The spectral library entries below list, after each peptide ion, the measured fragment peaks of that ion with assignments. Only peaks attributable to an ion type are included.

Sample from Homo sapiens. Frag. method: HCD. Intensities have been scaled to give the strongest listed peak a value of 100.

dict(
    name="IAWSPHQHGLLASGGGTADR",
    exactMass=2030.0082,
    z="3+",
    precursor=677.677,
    peak_mz=[110.072,157.134,158.094,159.092,175.119,185.129,207.123,235.120,258.125,266.125,273.121,361.185,363.178,371.209,458.238,507.752,528.777,557.261,564.293,576.279,633.296,661.329,670.347,720.328,738.866,773.362,787.401,791.365,830.911,904.448,923.947,924.453,1014.501,1017.529,1074.550,1127.573,1211.627,1339.668],
    I=[5,31,4,87,51,21,3,26,6,16,4,4,4,5,17,26,6,6,23,27,64,7,13,100,9,8,22,98,8,41,9,16,7,8,26,7,27,17],
    label=["H immonium","a(2)","y(1)-NH3","W immonium","y(1)","b(2)","int PH-CO","int PH","int AW","int HQ","y(2)-NH3","y(3)","int PHQ","b(3)","b(4)","b(9)^2+","y(12)-H2O^2+","int PHQHG","b(10)^2+","y(6)","y(7)","y(14)-H2O^2+","y(14)^2+","y(8)","y(15)^2+","y(9)-H2O","y(16)^2+","y(9)","y(17)^2+","y(10)","y(18)^2+","y(18)^2+ 13C","b(9)","y(11)","y(12)","b(10)","y(13)","y(14)"]
)
Confidence: secure, 99%

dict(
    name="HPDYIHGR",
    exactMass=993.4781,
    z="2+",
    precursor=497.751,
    peak_mz=[110.073,136.077,158.093,175.121,217.109,232.142,235.121,332.138,369.200,429.220,482.286,488.745,628.329,645.354,743.356,760.383,857.428],
    I=[100,32,6,44,5,13,47,35,11,31,13,41,9,84,28,40,63],
    label=["H immonium","Y immonium","y(1)-NH3","y(1)","b(2)-H2O","y(2)","b(2)","b(3)-H2O","y(3)","y(7)^2+","y(4)","precursor-H2O^2+","y(5)-NH3","y(5)","y(6)-NH3","y(6)","y(7)"]
)
Confidence: secure, 99%